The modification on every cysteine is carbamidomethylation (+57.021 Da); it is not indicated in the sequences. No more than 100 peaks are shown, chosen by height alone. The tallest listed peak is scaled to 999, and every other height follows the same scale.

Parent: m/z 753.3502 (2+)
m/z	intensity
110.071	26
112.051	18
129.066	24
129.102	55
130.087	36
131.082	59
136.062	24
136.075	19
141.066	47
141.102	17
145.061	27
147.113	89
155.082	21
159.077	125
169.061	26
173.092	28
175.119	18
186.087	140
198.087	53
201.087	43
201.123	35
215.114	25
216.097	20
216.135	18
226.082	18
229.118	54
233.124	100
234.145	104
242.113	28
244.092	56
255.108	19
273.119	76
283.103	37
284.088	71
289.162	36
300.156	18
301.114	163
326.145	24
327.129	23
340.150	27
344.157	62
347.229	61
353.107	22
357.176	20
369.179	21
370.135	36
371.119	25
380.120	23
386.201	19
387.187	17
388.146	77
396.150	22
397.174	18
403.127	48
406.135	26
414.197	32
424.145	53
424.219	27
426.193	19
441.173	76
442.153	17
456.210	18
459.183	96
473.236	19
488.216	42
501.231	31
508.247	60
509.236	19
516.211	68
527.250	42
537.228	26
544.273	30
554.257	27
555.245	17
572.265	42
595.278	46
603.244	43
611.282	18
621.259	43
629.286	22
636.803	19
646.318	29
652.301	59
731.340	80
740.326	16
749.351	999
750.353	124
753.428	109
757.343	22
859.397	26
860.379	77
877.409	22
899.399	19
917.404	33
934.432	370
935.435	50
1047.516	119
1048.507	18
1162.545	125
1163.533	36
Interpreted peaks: no assignments
Proposed sequence: no peptide assigned
Precursor neutral mass: 1504.686 Da

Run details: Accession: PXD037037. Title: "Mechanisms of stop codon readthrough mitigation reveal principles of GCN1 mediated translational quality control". The study's record names Caenorhabditis elegans and Homo sapiens. Proteolysis: trypsin. Fragment spectra were generated by HCD and measured on Q Exactive HF.